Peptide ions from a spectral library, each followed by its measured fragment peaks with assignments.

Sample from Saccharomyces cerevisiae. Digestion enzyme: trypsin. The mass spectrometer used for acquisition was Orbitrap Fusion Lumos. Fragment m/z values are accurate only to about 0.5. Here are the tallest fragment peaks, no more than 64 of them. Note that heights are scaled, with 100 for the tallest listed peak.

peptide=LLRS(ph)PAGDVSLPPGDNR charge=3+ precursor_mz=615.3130
<peaks>
[655.32,100] (y6)
[328.29,72] (y6^2)
[558.23,51] (y5)
[899.56,49]
[289.19,43] (y2)
[656.30,35] (y6 iso1)
[216.05,30]
[1058.49,27] (b10-H2O)
[898.45,22]
[445.55,22]
[489.98,22] (b10-H3PO4^2)
[890.41,21] (b8)
[279.79,20] (y5^2)
[458.29,20]
[900.61,18]
[1013.53,17]
[199.15,17] (a2)
[792.40,16] (b8-H3PO4)
[129.14,16]
[481.14,15]
[1059.41,15] (b10-H2O iso1)
[719.25,14]
[673.31,14]
[529.79,14] (b10-H2O^2)
[175.15,13] (y1)
[672.35,13]
[855.53,13] (y8)
[960.54,13]
[452.30,12] (b4-H3PO4)
[383.12,12]
[359.30,12]
[550.09,12]
[768.35,12] (y7)
[961.52,12]
[459.31,12]
[217.15,11]
[891.35,11] (b8 iso1)
[638.27,11] (y6-NH3)
[1138.69,11]
[185.24,11]
[396.95,11] (b8-H3PO4^2)
[559.30,10] (y5 iso1)
[461.18,10] (y4)
[450.51,10]
[157.03,10]
[441.28,9]
[565.74,9]
[572.27,9]
[367.18,9]
[428.30,9] (y8^2)
[171.12,8]
[540.21,8] (y5-H2O or y15^3)
[173.19,8]
[229.09,8]
[1012.58,8]
[595.29,8] (b11^2)
[603.97,8]
[637.12,8]
[633.45,8]
[169.07,8]
[802.48,8]
[499.17,8]
[498.23,8]
[657.15,8]
</peaks>
Confidence in the match: 99%